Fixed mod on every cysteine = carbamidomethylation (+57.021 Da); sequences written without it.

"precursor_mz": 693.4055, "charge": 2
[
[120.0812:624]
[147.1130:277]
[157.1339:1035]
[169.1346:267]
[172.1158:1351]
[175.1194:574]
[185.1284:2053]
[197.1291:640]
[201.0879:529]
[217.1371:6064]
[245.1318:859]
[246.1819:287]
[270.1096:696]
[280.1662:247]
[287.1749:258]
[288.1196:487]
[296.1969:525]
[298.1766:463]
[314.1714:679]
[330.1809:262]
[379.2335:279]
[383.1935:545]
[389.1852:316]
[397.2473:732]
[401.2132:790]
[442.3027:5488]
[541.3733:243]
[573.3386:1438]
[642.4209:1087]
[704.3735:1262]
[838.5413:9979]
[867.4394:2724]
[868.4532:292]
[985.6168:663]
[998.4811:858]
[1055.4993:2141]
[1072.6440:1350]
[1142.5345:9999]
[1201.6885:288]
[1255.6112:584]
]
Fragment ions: 120.0812: immonium F, 147.1130: y1, 157.1339: a2, 169.1346: int PV-CO, 185.1284: b2, 197.1291: int PV, 201.0879: int AE, 246.1819: y2, 270.1096: int AES-H2O, 280.1662: int PVT-H2O, 288.1196: int AES, 296.1969: int VPV, 298.1766: int PVT, 314.1714: b3, 383.1935: b4-H2O, 397.2473: int PVTV, 442.3027: y4, 541.3733: y5, 642.4209: y6, 838.5413: y8, 985.6168: y9, 1072.6440: y10, 1201.6885: y11
Proposed sequence: IAESFPVTVPVVK
Estimated probability: 99%
PTMs: none
Formula: C66H108N14O18
Calculated mass: 1384.7966 Da
Precursor error: -0.1 ppm
Cleavages seen: 9 of 12
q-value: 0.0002
Organism: Trichoplusia ni
Residues whose order the peaks leave open: I1-A2, P6-V7, P10-V11

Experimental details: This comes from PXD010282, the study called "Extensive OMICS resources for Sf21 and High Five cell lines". Species in the dataset: Spodoptera frugiperda and Trichoplusia ni. Recorded for this sample: strain: High Five; material: cells; extract: tryptic peptides, high pH reversed-phase prefractionated; method: MaxQuant Andromeda peak list, HCD FTMS. Proteolysis was carried out with trypsin. Peaks come from MaxQuant's processed lists, in which most multiply charged fragments are given as 1+.